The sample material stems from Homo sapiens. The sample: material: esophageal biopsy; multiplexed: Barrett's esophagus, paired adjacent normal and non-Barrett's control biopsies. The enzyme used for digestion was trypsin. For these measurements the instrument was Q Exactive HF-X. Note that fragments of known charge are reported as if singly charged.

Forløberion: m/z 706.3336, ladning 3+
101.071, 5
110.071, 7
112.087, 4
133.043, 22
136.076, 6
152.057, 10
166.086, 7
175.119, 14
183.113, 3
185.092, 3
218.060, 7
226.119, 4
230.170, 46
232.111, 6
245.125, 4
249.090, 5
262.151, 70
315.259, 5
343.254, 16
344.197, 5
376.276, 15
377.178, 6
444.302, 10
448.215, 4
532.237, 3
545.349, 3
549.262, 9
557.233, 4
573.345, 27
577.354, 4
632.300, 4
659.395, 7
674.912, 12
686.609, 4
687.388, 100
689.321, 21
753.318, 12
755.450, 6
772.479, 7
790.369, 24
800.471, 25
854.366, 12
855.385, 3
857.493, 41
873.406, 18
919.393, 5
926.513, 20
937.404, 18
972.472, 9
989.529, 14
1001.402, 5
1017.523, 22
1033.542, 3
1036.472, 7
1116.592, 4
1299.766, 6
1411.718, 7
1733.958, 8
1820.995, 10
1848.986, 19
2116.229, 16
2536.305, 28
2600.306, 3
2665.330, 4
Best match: [TMT6plex]-ITENIGC[Carbamidomethyl]VM[Oxidation]TGM[Oxidation]TADSR (99%)
Modifications: a TMT 6/10/11-plex tag on the N-terminus, carbamidomethylation on C7, oxidation on M9 and oxidation on M12 | Bonds covered: 15 of 16 | Order not shown by the fragments: G11-M12
Peak annotations:
101.071, 5 n/a
110.071, 7 n/a
112.087, 4 Imm-R-NH3
133.043, 22 Imm-C(cam)
136.076, 6 n/a
152.057, 10 n/a
166.086, 7 n/a
175.119, 14 y1
183.113, 3 n/a
185.092, 3 n/a
218.060, 7 internal GC[Carbamidomethyl]
226.119, 4 n/a
230.170, 46 intact tag
232.111, 6 n/a
245.125, 4 y2-NH3
249.090, 5 internal M[Oxidation]T
262.151, 70 y2
315.259, 5 a1
343.254, 16 b1
344.197, 5 n/a
376.276, 15 n/a
377.178, 6 y3
444.302, 10 b2
448.215, 4 y4
532.237, 3 y5-NH3
545.349, 3 a3
549.262, 9 y5
557.233, 4 n/a
573.345, 27 b3
577.354, 4 n/a
632.300, 4 y6-CH4SO
659.395, 7 a4
674.912, 12 n/a
686.609, 4 n/a
687.388, 100 b4
689.321, 21 y7-CH4SO
753.318, 12 y7
755.450, 6 n/a
772.479, 7 a5
790.369, 24 y8-CH4SO
800.471, 25 b5
854.366, 12 y8
855.385, 3 n/a
857.493, 41 b6
873.406, 18 n/a
919.393, 5 n/a
926.513, 20 n/a
937.404, 18 y9-CH4SO
972.472, 9 n/a
989.529, 14 a7
1001.402, 5 y9
1017.523, 22 b7
1033.542, 3 n/a
1036.472, 7 y10-CH4SO
1116.592, 4 b8
1299.766, 6 n/a
1411.718, 7 n/a
1733.958, 8 n/a
1820.995, 10 n/a
1848.986, 19 n/a
2116.229, 16 n/a
2536.305, 28 n/a
2600.306, 3 n/a
2665.330, 4 n/a